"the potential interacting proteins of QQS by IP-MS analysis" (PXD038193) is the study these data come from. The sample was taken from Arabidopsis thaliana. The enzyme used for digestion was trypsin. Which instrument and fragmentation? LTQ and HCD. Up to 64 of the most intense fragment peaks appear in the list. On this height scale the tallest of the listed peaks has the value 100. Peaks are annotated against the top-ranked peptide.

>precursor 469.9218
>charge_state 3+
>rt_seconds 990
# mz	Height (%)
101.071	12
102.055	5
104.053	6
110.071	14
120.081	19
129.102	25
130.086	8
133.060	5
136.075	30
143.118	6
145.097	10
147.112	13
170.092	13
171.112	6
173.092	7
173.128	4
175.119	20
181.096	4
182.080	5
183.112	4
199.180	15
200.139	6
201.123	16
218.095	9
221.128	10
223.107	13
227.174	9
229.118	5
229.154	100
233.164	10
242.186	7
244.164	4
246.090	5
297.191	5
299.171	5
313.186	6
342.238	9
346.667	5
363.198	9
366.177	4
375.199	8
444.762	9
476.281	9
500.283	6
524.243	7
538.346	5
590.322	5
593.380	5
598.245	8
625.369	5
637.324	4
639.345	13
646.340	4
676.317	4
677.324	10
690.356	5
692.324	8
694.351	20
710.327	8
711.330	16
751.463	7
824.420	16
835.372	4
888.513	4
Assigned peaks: 175.119 = y1; 538.346 = y4; 751.463 = y6; 888.513 = y7; 444.762 = y7^2+; 590.322 = y9^2+; 229.118 = b2; 201.123 = a2; 101.071 = imm(Q); 102.055 = imm(E); 110.071 = imm(H); 136.075 = imm(Y)
Peptide: VEYQHNVHLIR
Probability correct: 99%
Alternatives: none
Formula: C63H98N20O17; Calculated monoisotopic mass: 1406.7419 Da; Precursor mass error: +1.2 ppm